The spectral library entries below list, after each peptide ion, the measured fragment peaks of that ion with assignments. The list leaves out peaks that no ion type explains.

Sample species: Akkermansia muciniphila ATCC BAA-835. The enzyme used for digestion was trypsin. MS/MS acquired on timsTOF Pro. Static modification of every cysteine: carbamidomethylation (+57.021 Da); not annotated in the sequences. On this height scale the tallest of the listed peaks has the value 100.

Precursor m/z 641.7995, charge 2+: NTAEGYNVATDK
216.098|15 = b2,
259.141|5 = a3,
262.141|4 = y2,
269.123|10 = b3-H2O,
270.110|3 = b3-NH3,
287.135|16 = b3,
302.135|5 = int(TAE),
363.188|18 = y3,
388.180|6 = a4,
398.166|8 = b4-H2O,
399.152|10 = b4-NH3,
416.178|15 = b4,
434.202|3 = int(GYNV),
434.223|28 = y4,
455.188|4 = b5-H2O,
456.172|4 = b5-NH3,
473.201|4 = b5,
533.293|9 = y5,
584.779|10 = y11++,
608.267|4 = a6,
618.252|3 = b6-H2O,
619.230|4 = b6-NH3,
636.257|7 = b6,
647.334|32 = y6,
732.290|3 = b7-H2O,
750.300|4 = b7,
810.397|24 = y7,
832.343|5 = b8-NH3,
849.372|11 = b8,
849.401|4 = y8-H2O,
867.419|100 = y8,
920.401|4 = b9,
978.451|9 = y9-H2O,
996.459|78 = y9,
1049.491|6 = y10-H2O,
1067.498|85 = y10,
1150.534|6 = y11-H2O,
1282.591|56 = precursor
Est. probability: 0.99

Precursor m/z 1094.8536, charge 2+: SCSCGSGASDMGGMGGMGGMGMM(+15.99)
297.095|14 = y2,
335.100|7 = b3,
354.115|49 = y3,
467.133|5 = a4,
477.124|5 = b4-H2O,
485.153|34 = y4,
495.133|15 = b4,
535.198|5 = y6-CH4SO,
542.174|36 = y5,
552.148|15 = b5,
599.197|100 = y6,
621.175|13 = b6-H2O,
639.186|31 = b6,
678.195|12 = b7-H2O,
696.205|12 = b7,
730.236|45 = y7,
749.231|19 = b8-H2O,
767.241|57 = b8,
787.257|42 = y8,
836.254|4 = b9-H2O,
844.278|98 = y9,
854.275|39 = b9,
969.299|31 = b10,
975.324|13 = y10,
1032.337|22 = y11,
1089.362|44 = y12,
1100.349|21 = b11,
1214.386|6 = b13,
1220.397|7 = y13,
1345.420|9 = b14,
1422.466|8 = y15,
1704.545|8 = b19,
1874.603|8 = b21-H2O,
1892.610|25 = b21,
2023.631|14 = b22
Est. probability: 0.98